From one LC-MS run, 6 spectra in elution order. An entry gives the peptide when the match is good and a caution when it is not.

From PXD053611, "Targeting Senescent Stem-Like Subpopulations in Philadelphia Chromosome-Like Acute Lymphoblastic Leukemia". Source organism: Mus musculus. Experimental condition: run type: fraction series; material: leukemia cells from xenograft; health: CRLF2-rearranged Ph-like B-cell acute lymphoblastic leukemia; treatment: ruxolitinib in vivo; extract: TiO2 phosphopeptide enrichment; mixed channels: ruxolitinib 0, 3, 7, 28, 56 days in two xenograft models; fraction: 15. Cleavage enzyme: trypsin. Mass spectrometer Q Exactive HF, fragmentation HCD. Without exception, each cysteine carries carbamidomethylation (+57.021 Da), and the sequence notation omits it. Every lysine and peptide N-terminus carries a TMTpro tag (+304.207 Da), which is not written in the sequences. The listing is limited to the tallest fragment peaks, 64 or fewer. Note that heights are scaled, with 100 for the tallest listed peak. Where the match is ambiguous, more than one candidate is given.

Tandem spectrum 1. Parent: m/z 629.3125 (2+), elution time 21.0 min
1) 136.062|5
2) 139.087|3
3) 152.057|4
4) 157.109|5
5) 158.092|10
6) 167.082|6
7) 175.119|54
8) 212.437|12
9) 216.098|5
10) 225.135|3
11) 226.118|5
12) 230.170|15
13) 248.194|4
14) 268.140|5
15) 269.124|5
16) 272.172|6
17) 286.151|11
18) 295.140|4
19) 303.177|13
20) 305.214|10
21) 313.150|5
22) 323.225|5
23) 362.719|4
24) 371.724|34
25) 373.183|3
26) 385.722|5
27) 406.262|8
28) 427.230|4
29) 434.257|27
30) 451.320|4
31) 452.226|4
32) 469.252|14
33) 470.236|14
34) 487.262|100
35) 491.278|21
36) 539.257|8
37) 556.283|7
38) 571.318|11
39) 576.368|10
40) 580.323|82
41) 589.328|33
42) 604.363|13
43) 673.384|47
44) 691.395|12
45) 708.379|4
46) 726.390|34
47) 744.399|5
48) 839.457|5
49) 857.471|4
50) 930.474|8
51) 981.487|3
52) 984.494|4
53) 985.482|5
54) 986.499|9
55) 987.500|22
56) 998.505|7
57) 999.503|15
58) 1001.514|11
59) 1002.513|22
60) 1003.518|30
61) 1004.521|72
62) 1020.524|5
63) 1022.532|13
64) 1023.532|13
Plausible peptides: {"EGLS(ph)PSQR": "secure, 99%"}
Modified residues: phosphorylation on S4
Theoretical neutral mass: 1256.6087 Da
Precursor error: +1.4 ppm
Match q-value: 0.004
Protein match: TCF3 fusion partner homolog (Tfpt, Q3U1J1)
Taxon: Mus musculus
Peaks accounted for:
1) 136.062|5 ?
2) 139.087|3 ?
3) 152.057|4 ?
4) 157.109|5 y1-H2O
5) 158.092|10 y1-NH3
6) 167.082|6 ?
7) 175.119|54 y1
8) 212.437|12 ?
9) 216.098|5 SQ internal
10) 225.135|3 ?
11) 226.118|5 ?
12) 230.170|15 ?
13) 248.194|4 ?
14) 268.140|5 ?
15) 269.124|5 ?
16) 272.172|6 ?
17) 286.151|11 y2-NH3
18) 295.140|4 PSQ-H2O internal
19) 303.177|13 y2
20) 305.214|10 intact tag
21) 313.150|5 PSQ internal
22) 323.225|5 ?
23) 362.719|4 ?
24) 371.724|34 ?
25) 373.183|3 y3-NH3
26) 385.722|5 ?
27) 406.262|8 a1
28) 427.230|4 ?
29) 434.257|27 b1
30) 451.320|4 ?
31) 452.226|4 ?
32) 469.252|14 y4-H2O
33) 470.236|14 y4-NH3
34) 487.262|100 y4
35) 491.278|21 b2
36) 539.257|8 ?
37) 556.283|7 y5-H3PO4
38) 571.318|11 ?
39) 576.368|10 a3
40) 580.323|82 parent-H3PO4++
41) 589.328|33 ?
42) 604.363|13 b3
43) 673.384|47 b4-H3PO4
44) 691.395|12 ?
45) 708.379|4 ?
46) 726.390|34 y7-H3PO4
47) 744.399|5 ?
48) 839.457|5 ?
49) 857.471|4 b6-H3PO4
50) 930.474|8 ?
51) 981.487|3 ?
52) 984.494|4 ?
53) 985.482|5 ?
54) 986.499|9 ?
55) 987.500|22 ?
56) 998.505|7 ?
57) 999.503|15 ?
58) 1001.514|11 ?
59) 1002.513|22 ?
60) 1003.518|30 ?
61) 1004.521|72 ?
62) 1020.524|5 ?
63) 1022.532|13 ?
64) 1023.532|13 ?

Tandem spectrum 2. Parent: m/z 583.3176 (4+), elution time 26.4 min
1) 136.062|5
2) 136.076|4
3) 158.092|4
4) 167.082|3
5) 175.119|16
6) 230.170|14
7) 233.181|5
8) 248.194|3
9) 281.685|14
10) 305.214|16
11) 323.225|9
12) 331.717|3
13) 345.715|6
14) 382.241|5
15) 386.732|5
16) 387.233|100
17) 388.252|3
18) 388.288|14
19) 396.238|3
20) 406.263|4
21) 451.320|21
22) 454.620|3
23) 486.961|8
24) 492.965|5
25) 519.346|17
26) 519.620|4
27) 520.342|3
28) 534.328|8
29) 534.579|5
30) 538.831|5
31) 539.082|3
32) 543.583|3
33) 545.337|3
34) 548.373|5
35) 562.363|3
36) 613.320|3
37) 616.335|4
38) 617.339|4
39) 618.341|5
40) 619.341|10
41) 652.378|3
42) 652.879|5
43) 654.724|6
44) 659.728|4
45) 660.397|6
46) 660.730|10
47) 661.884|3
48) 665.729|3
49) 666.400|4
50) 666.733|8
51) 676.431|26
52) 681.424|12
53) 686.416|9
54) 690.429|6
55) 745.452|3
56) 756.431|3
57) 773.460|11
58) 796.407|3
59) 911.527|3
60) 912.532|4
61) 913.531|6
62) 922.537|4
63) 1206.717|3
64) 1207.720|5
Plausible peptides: {"TRQT(ph)PSKS(ph)PQK": "probable, 85%", "TRQT(ph)PS(ph)KSPQK": "outside chance, 15%"}
These differ only in where the modification sits.
Modified residues: phosphorylation on T4 and phosphorylation on S8
Theoretical neutral mass: 2329.2378 Da
Precursor error: +1.5 ppm
Protein match: Origin recognition complex subunit 1 (Orc1, Q9Z1N2)
Taxon: Mus musculus
Peaks accounted for under the best match:
1) 136.062|5 ?
2) 136.076|4 ?
3) 158.092|4 ?
4) 167.082|3 ?
5) 175.119|16 ?
6) 230.170|14 ?
7) 233.181|5 ?
8) 248.194|3 ?
9) 281.685|14 b2++
10) 305.214|16 intact tag
11) 323.225|9 ?
12) 331.717|3 ?
13) 345.715|6 b3++
14) 382.241|5 ?
15) 386.732|5 ?
16) 387.233|100 b4-H3PO4++
17) 388.252|3 ?
18) 388.288|14 ?
19) 396.238|3 ?
20) 406.263|4 b1
21) 451.320|21 y1
22) 454.620|3 ?
23) 486.961|8 ?
24) 492.965|5 ?
25) 519.346|17 ?
26) 519.620|4 ?
27) 520.342|3 SK internal
28) 534.328|8 ?
29) 534.579|5 ?
30) 538.831|5 ?
31) 539.082|3 ?
32) 543.583|3 ?
33) 545.337|3 b2-NH3
34) 548.373|5 ?
35) 562.363|3 b2
36) 613.320|3 ?
37) 616.335|4 ?
38) 617.339|4 ?
39) 618.341|5 ?
40) 619.341|10 ?
41) 652.378|3 ?
42) 652.879|5 ?
43) 654.724|6 ?
44) 659.728|4 ?
45) 660.397|6 ?
46) 660.730|10 ?
47) 661.884|3 ?
48) 665.729|3 ?
49) 666.400|4 ?
50) 666.733|8 ?
51) 676.431|26 y3
52) 681.424|12 y7-H3PO4++
53) 686.416|9 ?
54) 690.429|6 b3
55) 745.452|3 y4-H3PO4
56) 756.431|3 ?
57) 773.460|11 b4-H3PO4
58) 796.407|3 ?
59) 911.527|3 ?
60) 912.532|4 ?
61) 913.531|6 ?
62) 922.537|4 ?
63) 1206.717|3 ?
64) 1207.720|5 ?

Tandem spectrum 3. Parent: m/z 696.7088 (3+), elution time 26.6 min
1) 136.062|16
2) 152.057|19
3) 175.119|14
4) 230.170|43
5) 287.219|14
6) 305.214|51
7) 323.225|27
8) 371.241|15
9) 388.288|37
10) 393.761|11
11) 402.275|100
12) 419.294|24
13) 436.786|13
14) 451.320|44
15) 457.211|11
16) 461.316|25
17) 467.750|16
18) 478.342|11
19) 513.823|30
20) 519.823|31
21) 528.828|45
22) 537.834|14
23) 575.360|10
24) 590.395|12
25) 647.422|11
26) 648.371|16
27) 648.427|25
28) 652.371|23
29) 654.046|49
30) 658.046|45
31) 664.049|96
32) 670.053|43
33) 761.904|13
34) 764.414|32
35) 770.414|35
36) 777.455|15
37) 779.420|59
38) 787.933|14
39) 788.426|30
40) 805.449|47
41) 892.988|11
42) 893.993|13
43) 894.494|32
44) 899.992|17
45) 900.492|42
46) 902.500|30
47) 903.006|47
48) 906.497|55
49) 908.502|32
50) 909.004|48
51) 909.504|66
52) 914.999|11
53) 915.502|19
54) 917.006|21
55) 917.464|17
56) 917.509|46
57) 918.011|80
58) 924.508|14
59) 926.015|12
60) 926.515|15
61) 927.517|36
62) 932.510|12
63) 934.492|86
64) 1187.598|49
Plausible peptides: {"RNTEEPSS(ph)PVRK": "secure, 98%"}
Modified residues: phosphorylation on S8
Theoretical neutral mass: 2087.1022 Da
Precursor error: +1.2 ppm
Protein match: Zinc finger CCCH domain-containing protein 13 (Zc3h13, E9Q784)
Taxon: Mus musculus
Peaks accounted for:
1) 136.062|16 ?
2) 152.057|19 ?
3) 175.119|14 ?
4) 230.170|43 ?
5) 287.219|14 ?
6) 305.214|51 intact tag
7) 323.225|27 ?
8) 371.241|15 ?
9) 388.288|37 ?
10) 393.761|11 y4-NH3++
11) 402.275|100 y4++
12) 419.294|24 ?
13) 436.786|13 y5-H3PO4++
14) 451.320|44 y1
15) 457.211|11 ?
16) 461.316|25 b1
17) 467.750|16 b5++
18) 478.342|11 ?
19) 513.823|30 ?
20) 519.823|31 ?
21) 528.828|45 y7-H3PO4++
22) 537.834|14 ?
23) 575.360|10 b2
24) 590.395|12 y2-NH3
25) 647.422|11 ?
26) 648.371|16 ?
27) 648.427|25 ?
28) 652.371|23 ?
29) 654.046|49 ?
30) 658.046|45 ?
31) 664.049|96 parent-H3PO4+++
32) 670.053|43 ?
33) 761.904|13 ?
34) 764.414|32 ?
35) 770.414|35 b11-H3PO4++
36) 777.455|15 a4
37) 779.420|59 ?
38) 787.933|14 ?
39) 788.426|30 b4-NH3
40) 805.449|47 b4
41) 892.988|11 ?
42) 893.993|13 ?
43) 894.494|32 ?
44) 899.992|17 ?
45) 900.492|42 ?
46) 902.500|30 ?
47) 903.006|47 ?
48) 906.497|55 a5
49) 908.502|32 ?
50) 909.004|48 ?
51) 909.504|66 ?
52) 914.999|11 ?
53) 915.502|19 ?
54) 917.006|21 ?
55) 917.464|17 b5-NH3
56) 917.509|46 ?
57) 918.011|80 ?
58) 924.508|14 ?
59) 926.015|12 ?
60) 926.515|15 ?
61) 927.517|36 ?
62) 932.510|12 ?
63) 934.492|86 b5
64) 1187.598|49 b8-H3PO4

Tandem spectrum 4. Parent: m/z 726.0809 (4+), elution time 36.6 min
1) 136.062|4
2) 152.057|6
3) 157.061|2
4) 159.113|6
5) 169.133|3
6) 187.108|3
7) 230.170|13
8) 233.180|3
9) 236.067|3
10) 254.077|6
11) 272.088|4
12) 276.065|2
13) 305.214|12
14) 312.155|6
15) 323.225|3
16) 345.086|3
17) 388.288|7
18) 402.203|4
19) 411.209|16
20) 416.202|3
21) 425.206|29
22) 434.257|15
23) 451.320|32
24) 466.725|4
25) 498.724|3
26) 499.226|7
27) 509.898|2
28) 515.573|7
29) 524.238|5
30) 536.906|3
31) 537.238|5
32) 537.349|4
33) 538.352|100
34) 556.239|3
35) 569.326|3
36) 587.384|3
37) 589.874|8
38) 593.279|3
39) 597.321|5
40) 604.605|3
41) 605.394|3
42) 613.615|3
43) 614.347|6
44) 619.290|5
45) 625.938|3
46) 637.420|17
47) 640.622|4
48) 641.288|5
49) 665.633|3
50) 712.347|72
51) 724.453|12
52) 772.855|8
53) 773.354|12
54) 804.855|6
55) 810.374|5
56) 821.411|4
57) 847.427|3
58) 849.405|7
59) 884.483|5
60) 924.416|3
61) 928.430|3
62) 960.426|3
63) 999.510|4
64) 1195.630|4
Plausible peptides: {"EYDHM(ox)NGSRES(ph)PVDCSVSK": "favoured, 80%", "EYDHM(ox)NGS(ph)RESPVDCSVSK": "outside chance, 20%"}
These differ only in where the modification sits.
Protein match: Friend leukemia integration 1 transcription factor (Fli1, P26323)
Taxon: Mus musculus
Peaks accounted for under the best match:
1) 136.062|4 ?
2) 152.057|6 ?
3) 157.061|2 ?
4) 159.113|6 SV-CO internal
5) 169.133|3 ?
6) 187.108|3 SV internal
7) 230.170|13 ?
8) 233.180|3 ?
9) 236.067|3 ?
10) 254.077|6 ?
11) 272.088|4 ?
12) 276.065|2 DC internal
13) 305.214|12 intact tag
14) 312.155|6 PVD internal
15) 323.225|3 ?
16) 345.086|3 ?
17) 388.288|7 ?
18) 402.203|4 ?
19) 411.209|16 ?
20) 416.202|3 b4-H2O++
21) 425.206|29 b4++
22) 434.257|15 b1
23) 451.320|32 y1
24) 466.725|4 ?
25) 498.724|3 b5++
26) 499.226|7 ?
27) 509.898|2 ?
28) 515.573|7 ?
29) 524.238|5 ?
30) 536.906|3 ?
31) 537.238|5 ?
32) 537.349|4 ?
33) 538.352|100 y2
34) 556.239|3 ?
35) 569.326|3 a2
36) 587.384|3 ?
37) 589.874|8 ?
38) 593.279|3 ?
39) 597.321|5 b2
40) 604.605|3 ?
41) 605.394|3 ?
42) 613.615|3 ?
43) 614.347|6 ?
44) 619.290|5 ?
45) 625.938|3 ?
46) 637.420|17 y3
47) 640.622|4 ?
48) 641.288|5 ?
49) 665.633|3 ?
50) 712.347|72 b3
51) 724.453|12 y4
52) 772.855|8 ?
53) 773.354|12 ?
54) 804.855|6 b11-H3PO4++
55) 810.374|5 ?
56) 821.411|4 a4
57) 847.427|3 y13-H3PO4++
58) 849.405|7 b4
59) 884.483|5 y5
60) 924.416|3 ?
61) 928.430|3 ?
62) 960.426|3 b14-H3PO4++
63) 999.510|4 y6
64) 1195.630|4 y8

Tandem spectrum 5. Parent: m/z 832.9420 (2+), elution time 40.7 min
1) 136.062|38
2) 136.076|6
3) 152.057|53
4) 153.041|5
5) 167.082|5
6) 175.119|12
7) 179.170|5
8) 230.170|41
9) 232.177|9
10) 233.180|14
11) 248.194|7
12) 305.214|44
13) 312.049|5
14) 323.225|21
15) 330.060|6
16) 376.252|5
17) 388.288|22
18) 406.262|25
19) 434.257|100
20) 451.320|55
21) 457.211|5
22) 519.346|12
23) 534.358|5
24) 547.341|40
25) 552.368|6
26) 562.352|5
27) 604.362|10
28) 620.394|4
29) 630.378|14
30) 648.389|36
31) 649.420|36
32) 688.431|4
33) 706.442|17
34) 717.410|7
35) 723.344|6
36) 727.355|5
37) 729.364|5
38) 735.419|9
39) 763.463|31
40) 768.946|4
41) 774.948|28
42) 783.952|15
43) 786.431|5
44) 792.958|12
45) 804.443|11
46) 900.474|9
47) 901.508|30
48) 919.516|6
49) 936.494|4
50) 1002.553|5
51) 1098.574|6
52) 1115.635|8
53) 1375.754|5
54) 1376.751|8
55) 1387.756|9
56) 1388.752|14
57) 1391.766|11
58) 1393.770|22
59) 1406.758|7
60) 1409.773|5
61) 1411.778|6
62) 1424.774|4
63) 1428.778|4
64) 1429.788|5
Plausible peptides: {"ELTSS(ph)GGPTK": "probable, 95%"}
Modified residues: phosphorylation on S5
Theoretical neutral mass: 1663.8679 Da
Precursor error: +0.9 ppm
Protein match: Nucleoporin SEH1 (Seh1l, Q8R2U0)
Taxon: Mus musculus
Peaks accounted for:
1) 136.062|38 ?
2) 136.076|6 ?
3) 152.057|53 ?
4) 153.041|5 ?
5) 167.082|5 ?
6) 175.119|12 ?
7) 179.170|5 ?
8) 230.170|41 ?
9) 232.177|9 ?
10) 233.180|14 ?
11) 248.194|7 ?
12) 305.214|44 intact tag
13) 312.049|5 ?
14) 323.225|21 ?
15) 330.060|6 ?
16) 376.252|5 ?
17) 388.288|22 ?
18) 406.262|25 a1
19) 434.257|100 b1
20) 451.320|55 y1
21) 457.211|5 ?
22) 519.346|12 a2
23) 534.358|5 y2-H2O
24) 547.341|40 b2
25) 552.368|6 y2
26) 562.352|5 ?
27) 604.362|10 ?
28) 620.394|4 a3
29) 630.378|14 b3-H2O
30) 648.389|36 b3
31) 649.420|36 y3
32) 688.431|4 y4-H2O
33) 706.442|17 y4
34) 717.410|7 b4-H2O
35) 723.344|6 ?
36) 727.355|5 ?
37) 729.364|5 ?
38) 735.419|9 b4
39) 763.463|31 y5
40) 768.946|4 ?
41) 774.948|28 ?
42) 783.952|15 parent-H3PO4++
43) 786.431|5 ?
44) 792.958|12 ?
45) 804.443|11 b5-H3PO4
46) 900.474|9 ?
47) 901.508|30 ?
48) 919.516|6 y7-H3PO4
49) 936.494|4 ?
50) 1002.553|5 ?
51) 1098.574|6 ?
52) 1115.635|8 ?
53) 1375.754|5 ?
54) 1376.751|8 ?
55) 1387.756|9 ?
56) 1388.752|14 ?
57) 1391.766|11 ?
58) 1393.770|22 ?
59) 1406.758|7 ?
60) 1409.773|5 ?
61) 1411.778|6 ?
62) 1424.774|4 ?
63) 1428.778|4 ?
64) 1429.788|5 ?

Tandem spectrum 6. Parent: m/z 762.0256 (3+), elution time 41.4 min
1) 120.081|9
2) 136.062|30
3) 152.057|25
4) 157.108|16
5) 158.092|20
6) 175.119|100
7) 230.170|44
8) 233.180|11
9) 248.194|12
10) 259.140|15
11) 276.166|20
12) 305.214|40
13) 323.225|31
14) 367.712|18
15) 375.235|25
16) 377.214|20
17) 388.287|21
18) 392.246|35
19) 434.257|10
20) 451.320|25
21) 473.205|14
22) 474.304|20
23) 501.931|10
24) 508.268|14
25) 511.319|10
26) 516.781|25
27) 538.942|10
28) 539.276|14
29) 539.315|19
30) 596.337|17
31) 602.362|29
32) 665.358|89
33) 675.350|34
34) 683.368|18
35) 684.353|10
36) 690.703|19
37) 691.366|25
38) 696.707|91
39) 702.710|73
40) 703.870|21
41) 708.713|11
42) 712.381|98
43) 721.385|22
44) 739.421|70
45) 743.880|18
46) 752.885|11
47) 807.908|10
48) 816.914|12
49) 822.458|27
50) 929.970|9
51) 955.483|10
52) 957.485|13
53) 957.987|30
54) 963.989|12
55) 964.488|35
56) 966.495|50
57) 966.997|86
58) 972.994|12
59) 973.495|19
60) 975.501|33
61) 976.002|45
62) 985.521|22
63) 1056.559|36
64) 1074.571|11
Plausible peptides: {"SFGS(ph)PNRAYT(ph)HQVVTR": "secure, 99%"}
Modified residues: phosphorylation on S4 and phosphorylation on T10
Theoretical neutral mass: 2283.0523 Da
Precursor error: +1.2 ppm
Protein match: Cyclin-dependent kinase 7 (Cdk7, Q03147)
Taxon: Mus musculus
Peaks accounted for:
1) 120.081|9 imm(F)
2) 136.062|30 ?
3) 152.057|25 ?
4) 157.108|16 y1-H2O
5) 158.092|20 y1-NH3
6) 175.119|100 y1
7) 230.170|44 ?
8) 233.180|11 ?
9) 248.194|12 ?
10) 259.140|15 y2-NH3
11) 276.166|20 y2
12) 305.214|40 intact tag
13) 323.225|31 ?
14) 367.712|18 ?
15) 375.235|25 y3
16) 377.214|20 ?
17) 388.287|21 ?
18) 392.246|35 b1
19) 434.257|10 ?
20) 451.320|25 ?
21) 473.205|14 ?
22) 474.304|20 y4
23) 501.931|10 ?
24) 508.268|14 ?
25) 511.319|10 a2
26) 516.781|25 b7-H3PO4++
27) 538.942|10 ?
28) 539.276|14 ?
29) 539.315|19 b2
30) 596.337|17 b3
31) 602.362|29 y5
32) 665.358|89 b4-H3PO4
33) 675.350|34 ?
34) 683.368|18 ?
35) 684.353|10 ?
36) 690.703|19 ?
37) 691.366|25 ?
38) 696.707|91 ?
39) 702.710|73 ?
40) 703.870|21 ?
41) 708.713|11 ?
42) 712.381|98 y12-H3PO4++
43) 721.385|22 ?
44) 739.421|70 y6
45) 743.880|18 ?
46) 752.885|11 ?
47) 807.908|10 ?
48) 816.914|12 ?
49) 822.458|27 y7-H3PO4
50) 929.970|9 ?
51) 955.483|10 ?
52) 957.485|13 ?
53) 957.987|30 ?
54) 963.989|12 ?
55) 964.488|35 ?
56) 966.495|50 ?
57) 966.997|86 ?
58) 972.994|12 ?
59) 973.495|19 ?
60) 975.501|33 ?
61) 976.002|45 ?
62) 985.521|22 y8-H3PO4
63) 1056.559|36 y9-H3PO4
64) 1074.571|11 ?